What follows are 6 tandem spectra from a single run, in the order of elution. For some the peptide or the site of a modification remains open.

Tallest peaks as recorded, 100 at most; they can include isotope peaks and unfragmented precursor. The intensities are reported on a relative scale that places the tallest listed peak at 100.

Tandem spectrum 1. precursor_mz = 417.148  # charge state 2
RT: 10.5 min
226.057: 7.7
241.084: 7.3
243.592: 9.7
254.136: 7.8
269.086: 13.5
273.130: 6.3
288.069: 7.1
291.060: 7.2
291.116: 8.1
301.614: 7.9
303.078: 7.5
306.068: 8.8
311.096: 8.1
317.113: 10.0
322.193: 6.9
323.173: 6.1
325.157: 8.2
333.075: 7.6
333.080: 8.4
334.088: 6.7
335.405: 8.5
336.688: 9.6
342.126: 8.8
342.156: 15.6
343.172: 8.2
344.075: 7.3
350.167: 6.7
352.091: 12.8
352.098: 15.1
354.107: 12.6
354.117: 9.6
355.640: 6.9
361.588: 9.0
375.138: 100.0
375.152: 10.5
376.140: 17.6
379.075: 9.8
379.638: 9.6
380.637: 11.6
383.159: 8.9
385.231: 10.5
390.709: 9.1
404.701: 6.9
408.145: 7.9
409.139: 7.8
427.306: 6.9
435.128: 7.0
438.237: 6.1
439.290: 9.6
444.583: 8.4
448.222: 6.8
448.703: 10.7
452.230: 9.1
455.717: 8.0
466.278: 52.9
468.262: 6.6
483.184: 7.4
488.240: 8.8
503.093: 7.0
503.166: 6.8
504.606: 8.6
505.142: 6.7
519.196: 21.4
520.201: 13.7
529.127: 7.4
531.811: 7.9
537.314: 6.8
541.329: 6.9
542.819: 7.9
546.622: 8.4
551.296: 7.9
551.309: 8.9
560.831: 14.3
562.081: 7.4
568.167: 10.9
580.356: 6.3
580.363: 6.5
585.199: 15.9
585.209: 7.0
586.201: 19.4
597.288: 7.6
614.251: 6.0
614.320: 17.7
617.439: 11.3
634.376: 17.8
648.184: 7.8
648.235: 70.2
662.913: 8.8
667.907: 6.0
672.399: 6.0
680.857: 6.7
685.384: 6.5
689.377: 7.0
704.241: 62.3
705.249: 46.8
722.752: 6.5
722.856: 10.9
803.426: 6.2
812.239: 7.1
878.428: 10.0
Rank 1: no confident match

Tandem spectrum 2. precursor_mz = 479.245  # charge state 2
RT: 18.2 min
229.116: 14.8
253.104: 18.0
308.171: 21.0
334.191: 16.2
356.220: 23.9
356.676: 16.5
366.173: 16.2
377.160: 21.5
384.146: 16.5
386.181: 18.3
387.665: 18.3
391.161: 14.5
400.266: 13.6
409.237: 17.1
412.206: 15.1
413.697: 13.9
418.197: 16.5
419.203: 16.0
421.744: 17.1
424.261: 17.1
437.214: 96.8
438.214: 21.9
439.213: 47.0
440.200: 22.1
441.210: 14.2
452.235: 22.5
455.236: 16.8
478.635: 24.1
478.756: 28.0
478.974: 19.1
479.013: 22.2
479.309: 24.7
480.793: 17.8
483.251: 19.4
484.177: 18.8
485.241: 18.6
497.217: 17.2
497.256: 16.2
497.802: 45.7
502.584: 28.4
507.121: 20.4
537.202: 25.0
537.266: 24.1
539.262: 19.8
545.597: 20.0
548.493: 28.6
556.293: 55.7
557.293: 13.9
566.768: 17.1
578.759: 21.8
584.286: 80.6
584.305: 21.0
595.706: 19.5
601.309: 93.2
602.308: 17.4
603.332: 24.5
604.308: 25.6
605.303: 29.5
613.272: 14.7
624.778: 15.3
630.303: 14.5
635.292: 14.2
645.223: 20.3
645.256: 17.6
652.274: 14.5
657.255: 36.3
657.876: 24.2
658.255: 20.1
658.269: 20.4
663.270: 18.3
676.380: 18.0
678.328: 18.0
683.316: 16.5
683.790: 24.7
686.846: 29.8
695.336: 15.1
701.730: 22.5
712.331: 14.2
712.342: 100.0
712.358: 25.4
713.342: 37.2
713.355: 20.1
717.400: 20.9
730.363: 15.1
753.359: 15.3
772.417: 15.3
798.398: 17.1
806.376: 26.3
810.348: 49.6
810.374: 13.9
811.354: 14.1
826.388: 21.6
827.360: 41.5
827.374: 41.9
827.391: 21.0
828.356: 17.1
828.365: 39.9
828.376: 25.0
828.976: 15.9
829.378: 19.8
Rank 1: unassigned

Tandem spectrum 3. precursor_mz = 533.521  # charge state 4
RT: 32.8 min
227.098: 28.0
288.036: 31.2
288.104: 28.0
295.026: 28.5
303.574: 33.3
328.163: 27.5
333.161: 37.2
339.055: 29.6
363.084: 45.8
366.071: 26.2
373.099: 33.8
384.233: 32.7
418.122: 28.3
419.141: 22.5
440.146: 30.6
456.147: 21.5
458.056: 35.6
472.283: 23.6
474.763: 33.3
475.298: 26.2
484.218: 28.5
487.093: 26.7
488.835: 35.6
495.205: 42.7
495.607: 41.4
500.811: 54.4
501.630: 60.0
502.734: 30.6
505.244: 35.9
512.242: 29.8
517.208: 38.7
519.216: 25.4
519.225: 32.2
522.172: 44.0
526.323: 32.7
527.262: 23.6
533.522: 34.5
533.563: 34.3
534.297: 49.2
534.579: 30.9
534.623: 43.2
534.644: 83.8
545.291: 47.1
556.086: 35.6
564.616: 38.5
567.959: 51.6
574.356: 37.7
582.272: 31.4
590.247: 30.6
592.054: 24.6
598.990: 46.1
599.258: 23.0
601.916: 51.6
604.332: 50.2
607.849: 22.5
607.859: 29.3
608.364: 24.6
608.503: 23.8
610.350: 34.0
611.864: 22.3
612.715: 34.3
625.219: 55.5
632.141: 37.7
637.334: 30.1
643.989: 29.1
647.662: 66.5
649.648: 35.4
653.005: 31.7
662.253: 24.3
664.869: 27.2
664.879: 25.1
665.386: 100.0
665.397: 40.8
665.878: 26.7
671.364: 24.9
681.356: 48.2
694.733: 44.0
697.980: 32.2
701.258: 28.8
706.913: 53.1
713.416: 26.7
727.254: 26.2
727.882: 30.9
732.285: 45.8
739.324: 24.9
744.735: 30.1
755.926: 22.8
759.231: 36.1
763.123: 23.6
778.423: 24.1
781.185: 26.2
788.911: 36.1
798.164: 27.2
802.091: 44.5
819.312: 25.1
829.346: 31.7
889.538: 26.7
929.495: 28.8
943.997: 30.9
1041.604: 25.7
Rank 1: no reliable match

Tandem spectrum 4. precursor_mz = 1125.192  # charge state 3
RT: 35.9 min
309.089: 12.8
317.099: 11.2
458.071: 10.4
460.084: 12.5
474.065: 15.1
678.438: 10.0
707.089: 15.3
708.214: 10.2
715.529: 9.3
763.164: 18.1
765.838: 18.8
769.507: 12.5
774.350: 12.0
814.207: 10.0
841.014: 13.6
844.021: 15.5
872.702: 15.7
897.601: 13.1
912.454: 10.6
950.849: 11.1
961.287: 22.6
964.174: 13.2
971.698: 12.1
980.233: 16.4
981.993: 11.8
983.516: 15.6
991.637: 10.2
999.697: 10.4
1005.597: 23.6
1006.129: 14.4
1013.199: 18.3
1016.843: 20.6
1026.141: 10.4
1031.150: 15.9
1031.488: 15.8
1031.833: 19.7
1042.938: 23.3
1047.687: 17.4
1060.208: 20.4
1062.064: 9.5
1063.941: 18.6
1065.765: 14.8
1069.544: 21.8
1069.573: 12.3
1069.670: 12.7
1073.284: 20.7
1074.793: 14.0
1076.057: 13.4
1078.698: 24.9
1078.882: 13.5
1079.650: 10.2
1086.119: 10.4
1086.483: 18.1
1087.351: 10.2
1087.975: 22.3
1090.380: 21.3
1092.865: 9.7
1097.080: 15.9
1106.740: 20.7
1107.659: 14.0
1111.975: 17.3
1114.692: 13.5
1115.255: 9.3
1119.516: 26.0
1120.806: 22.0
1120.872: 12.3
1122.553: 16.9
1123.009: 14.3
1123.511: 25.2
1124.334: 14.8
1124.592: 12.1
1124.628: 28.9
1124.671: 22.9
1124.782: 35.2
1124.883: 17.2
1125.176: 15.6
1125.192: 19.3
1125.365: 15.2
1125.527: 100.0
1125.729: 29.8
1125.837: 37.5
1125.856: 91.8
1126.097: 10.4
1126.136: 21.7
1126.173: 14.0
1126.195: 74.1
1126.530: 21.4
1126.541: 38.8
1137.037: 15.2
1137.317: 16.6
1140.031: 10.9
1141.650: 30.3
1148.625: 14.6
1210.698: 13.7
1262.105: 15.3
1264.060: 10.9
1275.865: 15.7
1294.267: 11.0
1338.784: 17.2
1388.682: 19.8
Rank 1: none found

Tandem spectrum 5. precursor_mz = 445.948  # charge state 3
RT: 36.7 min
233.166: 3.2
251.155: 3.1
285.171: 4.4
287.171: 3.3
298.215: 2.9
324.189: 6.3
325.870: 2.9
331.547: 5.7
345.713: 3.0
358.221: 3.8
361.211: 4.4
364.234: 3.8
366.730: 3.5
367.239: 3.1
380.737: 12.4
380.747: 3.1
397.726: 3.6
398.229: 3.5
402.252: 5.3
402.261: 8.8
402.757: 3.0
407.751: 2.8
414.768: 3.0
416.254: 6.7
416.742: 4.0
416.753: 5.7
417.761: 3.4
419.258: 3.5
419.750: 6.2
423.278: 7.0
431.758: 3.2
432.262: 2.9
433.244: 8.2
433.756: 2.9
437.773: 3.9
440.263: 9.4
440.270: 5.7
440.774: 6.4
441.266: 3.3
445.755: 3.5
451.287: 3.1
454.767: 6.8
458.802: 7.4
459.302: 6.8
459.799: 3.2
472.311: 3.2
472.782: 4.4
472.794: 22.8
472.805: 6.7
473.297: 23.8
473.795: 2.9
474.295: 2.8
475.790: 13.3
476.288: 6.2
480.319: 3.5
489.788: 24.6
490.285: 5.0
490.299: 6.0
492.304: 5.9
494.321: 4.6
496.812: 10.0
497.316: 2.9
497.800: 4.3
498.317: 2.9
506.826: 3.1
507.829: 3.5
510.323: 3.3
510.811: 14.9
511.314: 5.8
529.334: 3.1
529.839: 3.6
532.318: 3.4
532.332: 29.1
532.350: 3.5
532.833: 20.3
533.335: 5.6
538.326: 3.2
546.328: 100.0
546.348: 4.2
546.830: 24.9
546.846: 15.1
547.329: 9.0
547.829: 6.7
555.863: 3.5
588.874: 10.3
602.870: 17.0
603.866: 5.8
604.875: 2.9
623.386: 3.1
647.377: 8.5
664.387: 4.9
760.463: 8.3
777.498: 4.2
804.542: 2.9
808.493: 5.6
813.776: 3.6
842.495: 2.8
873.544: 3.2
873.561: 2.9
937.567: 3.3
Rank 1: RQPKHLLAFLL, highly likely
Fragment assignments: 546.328 b9^2, 546.830 b9^2+i, 473.297 b8^2+i, 472.794 b8^2, 602.870 b10^2, 380.737 b6^2, 547.329 b9^2+2i, 647.377 b5, 760.463 b6, 547.829 b9^2+3i, 324.189 b5^2, 492.304 b4-H2O, 440.270 parent-NH3^3, 285.171 b2, 364.234 internal HLL, 510.323 b4, 873.544 b7, 473.795 b8^2+2i, 298.215 internal LLA, 474.295 b8^2+3i

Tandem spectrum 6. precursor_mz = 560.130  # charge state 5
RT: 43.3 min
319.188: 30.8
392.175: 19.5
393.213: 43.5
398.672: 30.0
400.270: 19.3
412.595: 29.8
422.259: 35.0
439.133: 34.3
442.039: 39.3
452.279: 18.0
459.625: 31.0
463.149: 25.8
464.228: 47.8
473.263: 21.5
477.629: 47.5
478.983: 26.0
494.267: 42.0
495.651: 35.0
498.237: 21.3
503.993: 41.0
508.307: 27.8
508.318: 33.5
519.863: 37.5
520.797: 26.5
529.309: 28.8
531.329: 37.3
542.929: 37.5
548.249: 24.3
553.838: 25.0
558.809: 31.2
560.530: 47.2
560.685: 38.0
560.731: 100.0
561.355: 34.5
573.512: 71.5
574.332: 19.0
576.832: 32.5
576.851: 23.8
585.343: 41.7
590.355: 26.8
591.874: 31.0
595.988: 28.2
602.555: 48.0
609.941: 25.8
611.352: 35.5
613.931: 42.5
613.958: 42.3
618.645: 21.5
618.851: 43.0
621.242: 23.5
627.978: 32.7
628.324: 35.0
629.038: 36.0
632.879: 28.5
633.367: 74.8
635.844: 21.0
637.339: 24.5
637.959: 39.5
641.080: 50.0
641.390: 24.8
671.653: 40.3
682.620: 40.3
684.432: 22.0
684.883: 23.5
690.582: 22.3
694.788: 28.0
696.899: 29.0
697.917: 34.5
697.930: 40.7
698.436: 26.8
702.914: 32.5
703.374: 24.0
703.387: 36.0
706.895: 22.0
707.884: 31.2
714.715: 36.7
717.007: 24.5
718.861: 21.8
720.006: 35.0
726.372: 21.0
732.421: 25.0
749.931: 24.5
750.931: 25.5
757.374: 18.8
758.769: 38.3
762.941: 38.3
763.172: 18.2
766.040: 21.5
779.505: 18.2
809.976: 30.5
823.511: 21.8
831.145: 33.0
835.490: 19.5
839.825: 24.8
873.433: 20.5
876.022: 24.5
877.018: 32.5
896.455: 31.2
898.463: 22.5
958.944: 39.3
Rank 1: none found

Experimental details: The sample originates from Mus musculus. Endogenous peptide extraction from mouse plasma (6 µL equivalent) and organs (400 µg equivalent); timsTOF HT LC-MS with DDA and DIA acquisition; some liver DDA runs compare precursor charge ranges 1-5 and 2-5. Experimental condition: material: liver; extract: endogenous peptide extract. No protease digestion was performed before the peptides were measured. The instrument was timsTOF HT.